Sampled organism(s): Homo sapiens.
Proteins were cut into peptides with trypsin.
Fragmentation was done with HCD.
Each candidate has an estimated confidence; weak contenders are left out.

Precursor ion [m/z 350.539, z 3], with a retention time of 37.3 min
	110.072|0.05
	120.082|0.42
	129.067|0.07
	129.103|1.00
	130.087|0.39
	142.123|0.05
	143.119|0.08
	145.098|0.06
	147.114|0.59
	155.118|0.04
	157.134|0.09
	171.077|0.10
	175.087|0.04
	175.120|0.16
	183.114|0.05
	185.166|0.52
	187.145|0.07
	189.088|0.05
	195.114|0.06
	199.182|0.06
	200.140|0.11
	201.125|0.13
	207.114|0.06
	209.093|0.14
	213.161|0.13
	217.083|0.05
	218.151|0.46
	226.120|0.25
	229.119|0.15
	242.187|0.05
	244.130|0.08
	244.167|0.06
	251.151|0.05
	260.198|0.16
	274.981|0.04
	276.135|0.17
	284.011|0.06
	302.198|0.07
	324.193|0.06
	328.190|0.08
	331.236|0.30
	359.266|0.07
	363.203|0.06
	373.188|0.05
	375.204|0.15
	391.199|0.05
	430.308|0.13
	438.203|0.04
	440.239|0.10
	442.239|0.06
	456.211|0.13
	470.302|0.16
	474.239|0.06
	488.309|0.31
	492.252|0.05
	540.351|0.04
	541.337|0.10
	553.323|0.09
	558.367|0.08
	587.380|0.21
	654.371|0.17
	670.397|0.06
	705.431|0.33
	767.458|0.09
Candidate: TDKFQVLAK
ID confidence: near certain, 99%
PTMs: none | Molecular formula: C48H80N12O14 | Calculated monoisotopic mass: 1048.5917 Da | Matched intensity: 48% | From protein: Transcription termination factor 1 (TTF1, Q15361) | Residues: 142-150 | Measured neutral mass: 1048.595 Da | Order taken from the database: T1-D2
Marked peaks:
	110.072|0.05 none
	120.082|0.42 imm. F
	129.067|0.07 none
	129.103|1.00 y1-H2O+
	130.087|0.39 y1-NH3+
	142.123|0.05 none
	143.119|0.08 none
	145.098|0.06 none
	147.114|0.59 y1+
	155.118|0.04 none
	157.134|0.09 none
	171.077|0.10 none
	175.087|0.04 none
	175.120|0.16 none
	183.114|0.05 none
	185.166|0.52 none
	187.145|0.07 none
	189.088|0.05 a2+
	195.114|0.06 none
	199.182|0.06 none
	200.140|0.11 y2-H2O+
	201.125|0.13 y2-NH3+
	207.114|0.06 none
	209.093|0.14 none
	213.161|0.13 none
	217.083|0.05 b2+
	218.151|0.46 y2+
	226.120|0.25 none
	229.119|0.15 none
	242.187|0.05 none
	244.130|0.08 none
	244.167|0.06 none
	251.151|0.05 none
	260.198|0.16 none
	274.981|0.04 none
	276.135|0.17 none
	284.011|0.06 none
	302.198|0.07 none
	324.193|0.06 none
	328.190|0.08 none
	331.236|0.30 y3+
	359.266|0.07 none
	363.203|0.06 none
	373.188|0.05 none
	375.204|0.15 internal FQV
	391.199|0.05 internal DKF
	430.308|0.13 y4+
	438.203|0.04 none
	440.239|0.10 none
	442.239|0.06 none
	456.211|0.13 none
	470.302|0.16 none
	474.239|0.06 b4-H2O+
	488.309|0.31 none
	492.252|0.05 b4+
	540.351|0.04 none
	541.337|0.10 y5-NH3+
	553.323|0.09 none
	558.367|0.08 y5+
	587.380|0.21 none
	654.371|0.17 none
	670.397|0.06 none
	705.431|0.33 y6+
	767.458|0.09 none